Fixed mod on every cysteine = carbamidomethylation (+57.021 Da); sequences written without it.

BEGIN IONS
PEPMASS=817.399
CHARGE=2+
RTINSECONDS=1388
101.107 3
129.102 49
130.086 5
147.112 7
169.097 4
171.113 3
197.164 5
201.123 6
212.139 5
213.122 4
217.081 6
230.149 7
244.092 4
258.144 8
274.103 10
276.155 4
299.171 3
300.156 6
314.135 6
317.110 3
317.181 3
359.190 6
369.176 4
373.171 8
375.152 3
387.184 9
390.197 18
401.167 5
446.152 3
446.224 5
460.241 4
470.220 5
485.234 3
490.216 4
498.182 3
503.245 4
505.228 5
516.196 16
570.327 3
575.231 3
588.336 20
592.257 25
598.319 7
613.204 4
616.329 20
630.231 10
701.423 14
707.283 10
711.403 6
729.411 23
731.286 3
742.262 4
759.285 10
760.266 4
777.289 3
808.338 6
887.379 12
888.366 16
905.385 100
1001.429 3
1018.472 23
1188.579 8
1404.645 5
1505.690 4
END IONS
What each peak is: 147.112 is y1+ +K, 276.155 is y2+ +E, 390.197 is y3+ +N, 505.228 is y4+ +D, 592.257 is y5+ +S, 707.283 is y6+ +D, 808.338 is y7+ +T, 905.385 is y8+ +P, 1018.472 is y9+ +I, 1188.579 is y11+ +GI, 1404.645 is y13+ +SE, 1505.690 is y14+ +T, 230.149 is b2+ +KT, 317.181 is b3+ +S, 446.224 is b4+ +E, 503.245 is b5+ +G, 616.329 is b6+ +I, 729.411 is b7+ +I, 129.102 is y1-H2O+, 130.086 is y1-NH3+, 258.144 is y2-H2O+, 373.171 is y3-NH3+, 575.231 is y5-NH3+, 887.379 is y8-H2O+, 212.139 is b2-H2O+, 213.122 is b2-NH3+, 299.171 is b3-H2O+, 300.156 is b3-NH3+, 485.234 is b5-H2O+, 598.319 is b6-H2O+, 711.403 is b7-H2O+, 101.107 is a1+, 588.336 is a6+, 701.423 is a7+, 171.113 is int GI, 217.081 is int SE, 244.092 is int NE, 274.103 is int SEG, 314.135 is int PTD, 317.110 is int SDN, 375.152 is int TSEG, 387.184 is int SEGI, 401.167 is int PTDS, 446.152 is int SDNE, 516.196 is int PTDSD, 630.231 is int PTDSDN
Candidates, best first:
* KTSEGIIPTDSDNEK | 99%
PTMs: none
Elemental formula: C67H112N18O29
Neutral mass: 1632.783 Da

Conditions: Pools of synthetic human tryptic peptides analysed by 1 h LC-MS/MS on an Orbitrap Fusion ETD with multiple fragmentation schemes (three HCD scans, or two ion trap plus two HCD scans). Sample details: run type: standard. Acquired with HCD fragmentation. Source: synthetic peptides.